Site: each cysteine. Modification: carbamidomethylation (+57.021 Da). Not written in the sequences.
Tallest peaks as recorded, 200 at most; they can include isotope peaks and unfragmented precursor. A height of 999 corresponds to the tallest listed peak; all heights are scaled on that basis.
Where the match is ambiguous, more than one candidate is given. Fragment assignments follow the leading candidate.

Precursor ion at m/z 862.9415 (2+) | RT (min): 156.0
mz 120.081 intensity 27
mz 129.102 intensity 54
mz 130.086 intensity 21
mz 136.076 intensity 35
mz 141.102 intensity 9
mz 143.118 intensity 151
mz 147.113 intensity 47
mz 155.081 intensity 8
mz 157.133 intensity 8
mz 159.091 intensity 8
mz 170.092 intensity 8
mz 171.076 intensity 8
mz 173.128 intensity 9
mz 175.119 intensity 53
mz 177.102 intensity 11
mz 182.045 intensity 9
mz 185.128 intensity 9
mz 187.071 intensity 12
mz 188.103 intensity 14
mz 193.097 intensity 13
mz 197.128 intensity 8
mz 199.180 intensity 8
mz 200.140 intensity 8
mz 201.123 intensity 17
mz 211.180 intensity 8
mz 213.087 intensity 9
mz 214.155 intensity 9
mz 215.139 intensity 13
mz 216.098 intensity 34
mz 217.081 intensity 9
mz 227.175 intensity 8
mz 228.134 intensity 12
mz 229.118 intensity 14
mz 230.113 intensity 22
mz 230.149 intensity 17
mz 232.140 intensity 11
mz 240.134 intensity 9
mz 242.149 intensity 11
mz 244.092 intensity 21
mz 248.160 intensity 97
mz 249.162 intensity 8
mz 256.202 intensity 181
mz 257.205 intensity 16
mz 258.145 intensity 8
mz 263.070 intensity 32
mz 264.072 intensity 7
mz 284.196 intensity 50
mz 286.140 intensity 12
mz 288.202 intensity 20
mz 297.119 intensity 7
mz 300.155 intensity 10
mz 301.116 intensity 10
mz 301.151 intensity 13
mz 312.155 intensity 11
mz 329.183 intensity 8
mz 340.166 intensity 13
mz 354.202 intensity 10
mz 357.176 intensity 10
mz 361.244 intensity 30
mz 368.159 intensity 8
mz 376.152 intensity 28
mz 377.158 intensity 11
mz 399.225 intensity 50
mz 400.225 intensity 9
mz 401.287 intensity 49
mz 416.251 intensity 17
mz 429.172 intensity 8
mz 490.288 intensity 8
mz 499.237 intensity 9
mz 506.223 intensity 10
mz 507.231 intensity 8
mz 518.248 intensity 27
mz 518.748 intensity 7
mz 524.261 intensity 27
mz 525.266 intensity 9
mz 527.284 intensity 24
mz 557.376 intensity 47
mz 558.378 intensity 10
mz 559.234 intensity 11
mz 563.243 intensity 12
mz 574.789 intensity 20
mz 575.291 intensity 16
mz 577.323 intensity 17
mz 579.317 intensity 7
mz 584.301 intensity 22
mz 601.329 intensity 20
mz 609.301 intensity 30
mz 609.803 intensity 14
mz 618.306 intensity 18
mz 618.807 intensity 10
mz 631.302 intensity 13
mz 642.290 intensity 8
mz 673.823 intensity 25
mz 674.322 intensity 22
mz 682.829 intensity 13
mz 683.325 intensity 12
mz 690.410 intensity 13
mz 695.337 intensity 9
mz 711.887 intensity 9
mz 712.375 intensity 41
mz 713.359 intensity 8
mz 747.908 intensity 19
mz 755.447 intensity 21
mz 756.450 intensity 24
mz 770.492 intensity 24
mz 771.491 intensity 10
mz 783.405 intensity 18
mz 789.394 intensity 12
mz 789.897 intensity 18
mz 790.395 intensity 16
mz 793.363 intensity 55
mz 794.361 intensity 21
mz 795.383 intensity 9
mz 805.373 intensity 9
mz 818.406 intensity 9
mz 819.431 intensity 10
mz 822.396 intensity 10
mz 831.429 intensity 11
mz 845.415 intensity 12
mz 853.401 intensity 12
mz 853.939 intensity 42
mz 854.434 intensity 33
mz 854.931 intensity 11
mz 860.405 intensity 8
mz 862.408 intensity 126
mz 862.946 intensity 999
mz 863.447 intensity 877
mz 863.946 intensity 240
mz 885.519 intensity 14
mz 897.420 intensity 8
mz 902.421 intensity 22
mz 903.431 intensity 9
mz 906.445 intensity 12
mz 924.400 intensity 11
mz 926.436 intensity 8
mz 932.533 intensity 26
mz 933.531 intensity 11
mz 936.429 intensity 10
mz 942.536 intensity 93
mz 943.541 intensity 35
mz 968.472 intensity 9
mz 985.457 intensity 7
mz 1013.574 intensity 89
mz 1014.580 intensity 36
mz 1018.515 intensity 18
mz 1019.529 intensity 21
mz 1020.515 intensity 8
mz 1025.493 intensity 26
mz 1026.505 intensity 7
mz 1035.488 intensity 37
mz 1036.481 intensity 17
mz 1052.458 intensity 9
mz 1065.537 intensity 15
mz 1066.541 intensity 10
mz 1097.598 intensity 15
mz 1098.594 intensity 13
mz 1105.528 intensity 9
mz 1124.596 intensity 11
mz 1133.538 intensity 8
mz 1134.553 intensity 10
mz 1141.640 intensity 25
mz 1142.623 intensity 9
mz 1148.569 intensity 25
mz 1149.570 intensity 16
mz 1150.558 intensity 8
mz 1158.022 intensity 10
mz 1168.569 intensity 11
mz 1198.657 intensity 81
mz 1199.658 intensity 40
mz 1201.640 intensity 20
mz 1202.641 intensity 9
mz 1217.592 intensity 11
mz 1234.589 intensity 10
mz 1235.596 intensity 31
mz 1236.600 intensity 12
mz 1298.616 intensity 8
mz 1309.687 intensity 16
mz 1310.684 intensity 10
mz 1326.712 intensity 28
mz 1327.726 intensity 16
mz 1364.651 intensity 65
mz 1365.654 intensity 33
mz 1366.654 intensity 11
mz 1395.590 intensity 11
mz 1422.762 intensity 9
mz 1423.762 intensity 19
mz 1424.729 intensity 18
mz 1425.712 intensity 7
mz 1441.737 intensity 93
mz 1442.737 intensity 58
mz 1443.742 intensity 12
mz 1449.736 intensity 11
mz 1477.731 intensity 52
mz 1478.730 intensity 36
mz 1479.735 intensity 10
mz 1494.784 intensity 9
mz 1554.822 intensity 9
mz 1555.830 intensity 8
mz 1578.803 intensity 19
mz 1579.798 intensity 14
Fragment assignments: nothing assigned
First choice: no reliable match

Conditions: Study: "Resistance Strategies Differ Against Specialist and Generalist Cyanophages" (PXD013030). The sample: organism: Synechococcus; treatment: cyanophage infection. Proteins were subjected to digestion with trypsin. The instrument in this experiment was Q Exactive; ions were fragmented by HCD.